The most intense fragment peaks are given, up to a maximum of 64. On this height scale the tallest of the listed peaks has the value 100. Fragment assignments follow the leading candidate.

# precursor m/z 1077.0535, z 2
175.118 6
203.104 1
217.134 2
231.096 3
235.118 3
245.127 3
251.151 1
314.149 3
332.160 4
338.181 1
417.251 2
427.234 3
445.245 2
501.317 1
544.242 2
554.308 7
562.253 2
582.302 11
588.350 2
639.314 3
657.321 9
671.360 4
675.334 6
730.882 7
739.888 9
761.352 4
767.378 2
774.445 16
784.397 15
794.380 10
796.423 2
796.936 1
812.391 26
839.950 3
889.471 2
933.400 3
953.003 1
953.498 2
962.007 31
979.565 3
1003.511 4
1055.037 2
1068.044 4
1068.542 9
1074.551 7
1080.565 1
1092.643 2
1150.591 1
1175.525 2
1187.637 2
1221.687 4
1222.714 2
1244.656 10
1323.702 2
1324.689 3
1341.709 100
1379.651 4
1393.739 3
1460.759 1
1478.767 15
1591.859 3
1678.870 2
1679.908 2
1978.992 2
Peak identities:
* 175.12 = y(1) +R
* 501.32 = y(5)
* 588.35 = y(6) +S
* 774.45 = y(8) +SV
* 889.47 = y(9) +D
* 1003.51 = y(10) +N
* 1074.55 = y(11) +A
* 1187.64 = y(12) +L
* 1244.66 = y(13) +G
* 1341.71 = y(14) +P
* 671.36 = y(14)++
* 1478.77 = y(15) +H
* 739.89 = y(15)++
* 1591.86 = y(16) +L
* 796.42 = y(16)++
* 1678.87 = y(17) +S
* 839.95 = y(17)++
* 962.01 = y(19)++ +PF
* 231.10 = b(2) +TE
* 562.25 = b(5) +PFS
* 675.33 = b(6) +L
* 812.39 = b(7) +H
* 1150.59 = b(11)
* 1379.65 = b(13) +ND
* 1978.99 = b(20)
* 1323.70 = y(14)-H2O
* 1324.69 = y(14)-NH3
* 1460.76 = y(15)-H2O
* 730.88 = y(15)-H2O++
* 953.00 = y(19)-H2O++
* 953.50 = y(19)-NH3++
* 544.24 = b(5)-H2O
* 657.32 = b(6)-H2O
* 794.38 = b(7)-H2O
* 203.10 = a(2)
* 784.40 = a(7)
* 1068.04 = precursor-H2O++
* 1068.54 = precursor-NH3++
* 217.13 = internal PF-CO
* 235.12 = internal HP
* 245.13 = internal PF
* 251.15 = internal LH
* 314.15 = internal PFS-H2O
* 332.16 = internal PFS
* 338.18 = internal SLH
* 445.25 = internal PFSL
* 582.30 = internal PFSLH
Candidate peptides: {"TEPFSLHPGLANDSVSGGVIR": 0.99}
Calculated monoisotopic mass: 2152.0913 Da | Precursor mass error: +0.5 ppm | Share of listed intensity explained: 89% | Organism: Bacillus atrophaeus
Probable second peptide in the scan: VFNREDGDELPPGVNQLVR (2+), giving b(6) 761.35, b(8) 933.40, y(9) 979.57, y(10) 1092.64, b(10) 1175.53, y(11) 1221.69, y(13) 1393.74

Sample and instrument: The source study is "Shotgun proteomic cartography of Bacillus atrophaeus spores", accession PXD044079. Sample species: Bacillus atrophaeus ATCC 9372. Digestion: trypsin. What were the spectra measured on? Q Exactive HF.